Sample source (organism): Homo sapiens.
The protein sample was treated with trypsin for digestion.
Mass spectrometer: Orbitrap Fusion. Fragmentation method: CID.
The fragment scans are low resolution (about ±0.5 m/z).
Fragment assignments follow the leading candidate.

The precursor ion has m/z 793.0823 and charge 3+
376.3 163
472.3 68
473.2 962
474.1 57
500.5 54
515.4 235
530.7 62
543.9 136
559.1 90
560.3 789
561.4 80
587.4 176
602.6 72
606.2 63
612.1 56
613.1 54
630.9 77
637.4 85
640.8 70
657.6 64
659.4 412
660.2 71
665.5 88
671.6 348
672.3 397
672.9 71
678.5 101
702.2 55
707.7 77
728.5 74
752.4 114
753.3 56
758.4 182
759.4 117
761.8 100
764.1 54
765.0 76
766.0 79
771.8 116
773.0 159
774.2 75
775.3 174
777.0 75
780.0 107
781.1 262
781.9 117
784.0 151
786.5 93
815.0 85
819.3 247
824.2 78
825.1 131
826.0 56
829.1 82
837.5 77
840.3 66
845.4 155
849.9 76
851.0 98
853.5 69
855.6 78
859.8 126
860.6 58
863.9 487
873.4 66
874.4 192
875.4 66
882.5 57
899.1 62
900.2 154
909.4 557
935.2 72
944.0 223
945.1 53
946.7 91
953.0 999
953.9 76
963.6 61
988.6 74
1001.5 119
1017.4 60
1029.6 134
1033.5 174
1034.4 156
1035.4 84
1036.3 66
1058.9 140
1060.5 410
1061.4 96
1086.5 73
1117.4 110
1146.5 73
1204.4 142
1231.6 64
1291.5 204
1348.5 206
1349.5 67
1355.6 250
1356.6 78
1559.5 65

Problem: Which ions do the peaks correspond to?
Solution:
m/z 953.0: b16 2+
m/z 473.2: y2
m/z 560.3: y3
m/z 909.4: b15 2+
m/z 659.4: y4
m/z 1060.5: b7
m/z 819.3: y5
m/z 515.4: y7 2+
m/z 944.0: b16-H2O 2+
m/z 1348.5: b11
m/z 1291.5: b10
m/z 874.4: b6
m/z 587.4: y9 2+
m/z 376.3: y1
m/z 1204.4: b9
m/z 543.9: y8 2+
m/z 1029.6: y7
m/z 859.8: b14 2+
m/z 1001.5: b17 2+
m/z 752.4: y12 2+
m/z 1117.4: b8
m/z 780.0: b13 2+
m/z 851.0: b14-H2O 2+
m/z 1061.4: b7 13C
m/z 637.4: b10-H2O 2+
m/z 561.4: y3 13C
m/z 630.9: y10 2+
m/z 1086.5: y8
m/z 660.2: y4 13C
m/z 1349.5: b11 13C
m/z 875.4: b6 13C
m/z 474.1: y2 13C

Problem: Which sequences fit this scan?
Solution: [+229.1629]-APDVFDWGSSGPLC[+57.0215]VSPK[+229.1629]
Assignment confidence: high
Not ruled out: n/a

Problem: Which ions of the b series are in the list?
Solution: b6, b7, b8, b9, b10, b11, b13, b14, b15, b16 and b17.